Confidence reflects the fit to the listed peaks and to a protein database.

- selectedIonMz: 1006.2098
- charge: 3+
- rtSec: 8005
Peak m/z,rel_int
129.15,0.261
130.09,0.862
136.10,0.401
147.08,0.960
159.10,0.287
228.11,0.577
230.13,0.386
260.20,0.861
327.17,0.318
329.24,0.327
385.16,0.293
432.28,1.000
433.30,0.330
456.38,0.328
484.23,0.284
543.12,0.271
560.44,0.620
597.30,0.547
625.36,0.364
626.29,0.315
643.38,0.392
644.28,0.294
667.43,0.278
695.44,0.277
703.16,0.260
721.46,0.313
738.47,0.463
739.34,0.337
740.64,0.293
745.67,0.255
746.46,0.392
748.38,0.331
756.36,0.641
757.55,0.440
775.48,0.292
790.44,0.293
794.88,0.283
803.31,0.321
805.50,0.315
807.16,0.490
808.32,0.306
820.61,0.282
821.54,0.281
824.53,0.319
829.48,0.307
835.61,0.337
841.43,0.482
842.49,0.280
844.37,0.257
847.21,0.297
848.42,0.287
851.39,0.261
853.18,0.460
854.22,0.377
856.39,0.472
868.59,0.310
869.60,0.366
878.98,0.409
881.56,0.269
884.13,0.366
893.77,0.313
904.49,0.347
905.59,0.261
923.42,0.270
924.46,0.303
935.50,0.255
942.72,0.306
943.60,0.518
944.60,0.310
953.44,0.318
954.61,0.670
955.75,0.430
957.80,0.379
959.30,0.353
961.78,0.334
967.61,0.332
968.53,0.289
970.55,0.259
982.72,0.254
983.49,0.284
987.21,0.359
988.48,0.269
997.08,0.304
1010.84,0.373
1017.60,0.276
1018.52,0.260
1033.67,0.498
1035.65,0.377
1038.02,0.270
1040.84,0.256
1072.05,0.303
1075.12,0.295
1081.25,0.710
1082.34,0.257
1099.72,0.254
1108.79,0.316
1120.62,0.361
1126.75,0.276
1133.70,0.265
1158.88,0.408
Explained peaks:
  147.08 y1
  260.20 y2
  856.39 y8
  228.11 b2
  1033.67 b9
  1120.62 b10
  853.18 b15²⁺
  1081.25 b19²⁺
  129.15 y1-H2O
  983.49 y18-H2O²⁺
  667.43 b6-NH3
  329.24 a3
  745.67 y20³⁺ or b13²⁺
Sequence: LNEVDLVLHSLEQITVTKQPN(+0.98)GDVIIQ, probability 80%; or LNEVDLVLHSLEQ(+0.98)ITVTKQPNGDVIIQ, probability 5%; or something else, probability 15%
Observed mass: 3015.608 Da

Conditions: Digestion protease: trypsin. Run on Orbitrap Fusion, fragmented with HCD. Fragment m/z values are accurate only to about 0.5.